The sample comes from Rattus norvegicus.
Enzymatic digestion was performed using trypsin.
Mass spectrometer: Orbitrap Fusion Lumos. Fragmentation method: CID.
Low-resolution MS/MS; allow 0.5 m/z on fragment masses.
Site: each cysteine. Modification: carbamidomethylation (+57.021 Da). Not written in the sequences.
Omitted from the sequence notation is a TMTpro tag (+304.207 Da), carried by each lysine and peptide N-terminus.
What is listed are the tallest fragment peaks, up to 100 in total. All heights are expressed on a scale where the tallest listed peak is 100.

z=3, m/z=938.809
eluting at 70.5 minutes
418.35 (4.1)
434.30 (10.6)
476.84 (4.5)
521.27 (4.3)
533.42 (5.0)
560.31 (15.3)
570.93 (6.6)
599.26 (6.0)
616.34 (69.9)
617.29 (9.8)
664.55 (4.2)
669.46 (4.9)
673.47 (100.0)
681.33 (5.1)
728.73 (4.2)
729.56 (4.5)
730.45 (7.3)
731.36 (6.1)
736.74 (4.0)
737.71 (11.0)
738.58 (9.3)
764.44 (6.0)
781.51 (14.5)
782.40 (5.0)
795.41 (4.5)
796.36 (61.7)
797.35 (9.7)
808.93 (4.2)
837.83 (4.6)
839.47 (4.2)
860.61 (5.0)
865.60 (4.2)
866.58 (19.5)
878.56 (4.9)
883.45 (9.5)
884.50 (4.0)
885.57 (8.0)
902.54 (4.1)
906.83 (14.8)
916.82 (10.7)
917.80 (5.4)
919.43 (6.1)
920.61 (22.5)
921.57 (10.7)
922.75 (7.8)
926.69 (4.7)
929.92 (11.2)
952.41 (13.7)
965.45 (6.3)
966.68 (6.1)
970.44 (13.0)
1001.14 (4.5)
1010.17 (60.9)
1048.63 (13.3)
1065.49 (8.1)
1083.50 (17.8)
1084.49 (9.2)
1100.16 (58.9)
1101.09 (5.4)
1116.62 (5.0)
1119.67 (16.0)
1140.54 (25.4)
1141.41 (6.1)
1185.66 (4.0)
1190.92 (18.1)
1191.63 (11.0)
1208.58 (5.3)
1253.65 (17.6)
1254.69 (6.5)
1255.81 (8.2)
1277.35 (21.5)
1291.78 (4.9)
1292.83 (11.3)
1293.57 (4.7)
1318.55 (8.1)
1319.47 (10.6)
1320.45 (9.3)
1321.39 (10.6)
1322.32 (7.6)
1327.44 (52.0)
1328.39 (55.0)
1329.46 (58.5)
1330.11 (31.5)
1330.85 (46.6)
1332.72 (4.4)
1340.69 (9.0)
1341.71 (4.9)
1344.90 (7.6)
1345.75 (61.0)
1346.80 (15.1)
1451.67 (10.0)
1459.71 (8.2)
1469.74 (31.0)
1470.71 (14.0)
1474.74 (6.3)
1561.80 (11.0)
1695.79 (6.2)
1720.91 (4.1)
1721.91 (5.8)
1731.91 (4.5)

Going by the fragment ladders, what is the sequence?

With m/z 938.809 and charge 3+, the precursor has a neutral mass of 2813.405 Da.

y series, C-terminal residue first, counted from water plus a proton (19.018):
y? 616.34: +597.32 = an open gap
y? 1048.63: +432.29 = K(+304.21)
y? 1119.67: +71.04 = A
y? 1345.75: +226.08 = possibly E + P, or L/I + L/I
y? 1474.74: +128.99 = E
y? 1561.80: +87.06 = S
y? 1731.91: +170.11 = possibly A + V, or G + L/I
Going from the last y ion to the whole peptide (MH+): 1082.50 = an open gap

b ladder as read from the N-terminus, with a proton (1.007) as the base:
b1 434.30: +433.29 = E with the terminal +304.21
b2 521.27: +86.97 = S
b3 681.33: +160.06 = C(+57.02)
b4 796.36: +115.03 = D
b5 883.45: +87.09 = S
b6 970.44: +86.99 = S
b7 1083.50: +113.06 = L/I
b8 1140.54: +57.04 = G
b9 1253.65: +113.11 = L/I
b10 1340.69: +87.04 = S
b11 1469.74: +129.05 = E
b13 1695.79: +226.05 = possibly E + P, or L/I + L/I

Sequence with mass gaps: ESCDSSLGLSE(226.05 Da)AK(597.32 Da). Each L may be isoleucine.

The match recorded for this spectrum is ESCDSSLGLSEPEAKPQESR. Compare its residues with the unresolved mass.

226.05 Da is PE, whose residues add up to 226.095.
597.32 Da is PQESR, whose residues add up to 597.287.
The whole peptide comes to 2813.400 Da, against 2813.405 measured.

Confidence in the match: confident
Interpreted peaks: y5 = 616.34; y6 = 1048.63; y7 = 1119.67; y7(2+) = 560.31; y9 = 1345.75; y9(2+) = 673.47; y10 = 1474.74; y11 = 1561.80; y11(2+) = 781.51; y13 = 1731.91; y13(2+) = 866.58; y16(2+) = 1010.17; y19(2+) = 1190.92; b1 = 434.30; b2 = 521.27; b3 = 681.33; b4 = 796.36; b5 = 883.45; b6 = 970.44; b7 = 1083.50; b8 = 1140.54; b9 = 1253.65; b10 = 1340.69; b11 = 1469.74; b13 = 1695.79; b15(2+) = 1100.16; b18(2+) = 1277.35; y5-NH3 = 599.26; y16-H2O(2+) = 1001.14; b6-H2O = 952.41; b7-H2O = 1065.49; b11-H2O = 1451.67; b13-H2O(2+) = 839.47; y5 13C = 617.29; b4 13C = 797.35; b5 13C = 884.50; b7 13C = 1084.49; b8 13C = 1141.41; b9 13C = 1254.69; b10 13C = 1341.71; y9 13C = 1346.80; b11 13C = 1470.71